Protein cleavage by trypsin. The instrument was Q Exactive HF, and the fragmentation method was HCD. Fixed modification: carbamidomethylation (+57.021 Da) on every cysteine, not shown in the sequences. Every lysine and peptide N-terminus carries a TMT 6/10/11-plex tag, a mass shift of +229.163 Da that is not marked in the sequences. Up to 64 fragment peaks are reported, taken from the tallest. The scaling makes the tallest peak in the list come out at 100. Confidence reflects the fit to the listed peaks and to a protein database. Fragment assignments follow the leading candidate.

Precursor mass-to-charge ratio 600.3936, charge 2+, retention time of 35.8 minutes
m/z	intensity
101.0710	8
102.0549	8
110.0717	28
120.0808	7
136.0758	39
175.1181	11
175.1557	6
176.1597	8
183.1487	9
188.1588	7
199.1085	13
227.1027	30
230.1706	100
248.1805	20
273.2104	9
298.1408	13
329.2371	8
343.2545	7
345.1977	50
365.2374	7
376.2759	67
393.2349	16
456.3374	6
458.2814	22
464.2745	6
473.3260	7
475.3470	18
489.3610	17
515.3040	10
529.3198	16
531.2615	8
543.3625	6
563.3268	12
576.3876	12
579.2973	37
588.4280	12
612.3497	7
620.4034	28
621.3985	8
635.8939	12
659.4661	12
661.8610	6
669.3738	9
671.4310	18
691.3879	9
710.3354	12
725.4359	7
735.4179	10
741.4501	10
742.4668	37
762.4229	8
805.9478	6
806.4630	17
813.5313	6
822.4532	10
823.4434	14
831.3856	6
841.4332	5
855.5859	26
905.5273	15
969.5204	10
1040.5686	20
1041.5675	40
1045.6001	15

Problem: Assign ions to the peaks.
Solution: whole tag = 230.1706; y1+ = 376.2759; b1+ = 345.1977; y6+ = 855.5859; y2+ = 475.3470; y4+ = 659.4661; y3+ = 588.4280; b5+ = 725.4359; b4+ = 612.3497

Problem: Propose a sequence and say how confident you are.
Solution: DPVAIVK
Reliability: fairly high, 95%

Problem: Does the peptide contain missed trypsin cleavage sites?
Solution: Zero missed sites.

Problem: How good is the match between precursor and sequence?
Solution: The calculated m/z is 600.3918, so the error is +3.0 ppm.